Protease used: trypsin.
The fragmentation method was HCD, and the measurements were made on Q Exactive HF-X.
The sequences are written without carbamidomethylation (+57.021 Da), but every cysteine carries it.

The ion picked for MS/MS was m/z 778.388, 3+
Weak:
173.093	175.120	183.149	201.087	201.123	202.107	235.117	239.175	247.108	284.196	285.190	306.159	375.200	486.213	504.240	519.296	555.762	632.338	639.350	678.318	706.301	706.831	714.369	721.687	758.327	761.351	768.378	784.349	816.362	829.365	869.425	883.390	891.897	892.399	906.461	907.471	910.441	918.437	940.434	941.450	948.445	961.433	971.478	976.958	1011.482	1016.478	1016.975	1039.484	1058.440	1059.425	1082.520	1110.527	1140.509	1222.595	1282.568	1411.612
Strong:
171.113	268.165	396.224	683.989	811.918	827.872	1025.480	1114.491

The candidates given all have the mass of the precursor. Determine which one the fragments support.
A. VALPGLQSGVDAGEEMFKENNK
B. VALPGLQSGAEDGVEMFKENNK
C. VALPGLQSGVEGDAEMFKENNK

(C)

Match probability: 0.99
Annotation: {"171.113": "b(2)", "173.093": "internal AE-CO", "201.087": "internal AE", "268.165": "internal LPG", "284.196": "b(3)", "375.200": "y(3)", "396.224": "internal PGLQ", "504.240": "y(4)", "555.762": "y(9) 2+", "632.338": "y(5)", "683.989": "y(19) 3+", "706.301": "y(12) 2+", "721.687": "y(20) 3+", "784.349": "y(14) 2+", "827.872": "y(15) 2+", "883.390": "y(16)-NH3 2+", "891.897": "y(16) 2+", "892.399": "y(16) 2+ isotope", "906.461": "b(18)-H2O 2+", "910.441": "y(7)", "948.445": "y(17) 2+", "971.478": "b(19)-NH3 2+", "976.958": "y(18) 2+", "1016.478": "y(19)-H2O 2+", "1016.975": "y(19)-NH3 2+", "1025.480": "y(19) 2+", "1039.484": "y(8)", "1110.527": "y(9)", "1282.568": "y(11)", "1411.612": "y(12)"}